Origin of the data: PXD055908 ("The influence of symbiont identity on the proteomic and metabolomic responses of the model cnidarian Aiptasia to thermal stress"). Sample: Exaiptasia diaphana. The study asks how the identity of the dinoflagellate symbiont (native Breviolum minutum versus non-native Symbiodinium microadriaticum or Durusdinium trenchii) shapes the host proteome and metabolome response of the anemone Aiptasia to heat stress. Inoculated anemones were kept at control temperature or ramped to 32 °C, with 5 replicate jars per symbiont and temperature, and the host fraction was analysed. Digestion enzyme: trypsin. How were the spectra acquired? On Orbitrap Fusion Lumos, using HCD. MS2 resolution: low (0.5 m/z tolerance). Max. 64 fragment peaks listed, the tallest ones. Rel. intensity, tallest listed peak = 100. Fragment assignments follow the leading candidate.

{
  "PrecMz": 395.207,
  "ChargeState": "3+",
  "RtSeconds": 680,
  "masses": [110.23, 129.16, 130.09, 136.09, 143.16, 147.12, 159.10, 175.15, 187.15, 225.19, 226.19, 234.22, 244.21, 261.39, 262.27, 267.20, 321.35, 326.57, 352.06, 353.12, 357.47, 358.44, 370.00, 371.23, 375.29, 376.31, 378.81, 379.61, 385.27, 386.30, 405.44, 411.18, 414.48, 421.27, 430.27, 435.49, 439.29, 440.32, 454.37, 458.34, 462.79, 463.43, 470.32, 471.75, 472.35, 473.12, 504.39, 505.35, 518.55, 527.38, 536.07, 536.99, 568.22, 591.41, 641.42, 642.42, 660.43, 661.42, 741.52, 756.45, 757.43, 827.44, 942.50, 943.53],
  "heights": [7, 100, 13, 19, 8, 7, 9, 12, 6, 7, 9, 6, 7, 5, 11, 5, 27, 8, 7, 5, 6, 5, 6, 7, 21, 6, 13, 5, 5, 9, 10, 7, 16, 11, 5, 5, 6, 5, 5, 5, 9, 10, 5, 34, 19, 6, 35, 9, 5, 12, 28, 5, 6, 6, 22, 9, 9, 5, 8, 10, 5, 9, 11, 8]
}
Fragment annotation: 110.23 = imm(H); 175.15 = y1+; 225.19 = b2-NH3+; 244.21 = y2-H2O+; 262.27 = y2+; 321.35 = y5++; 375.29 = y3+; 376.31 = y3+ isotope; 378.81 = y6++; 405.44 = b7++ or y7-H2O++; 414.48 = y7++; 462.79 = y8-H2O++; 471.75 = y8++; 504.39 = y4+; 536.07 = y9++; 641.42 = y5+; 642.42 = y5+ isotope; 756.45 = y6+; 757.43 = y6+ isotope; 827.44 = y7+; 942.50 = y8+; 943.53 = y8+ isotope
Possible peptides:
- LKDADHEISR, high, 99%
Mods: none
Molecular formula: C49H82N16O18
Calculated mass: 1182.5993 Da
Explained intensity: 44%
Bond coverage: 9 of 9
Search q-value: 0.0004
Protein's organism: Exaiptasia diaphana
Measured neutral mass: 1182.599 Da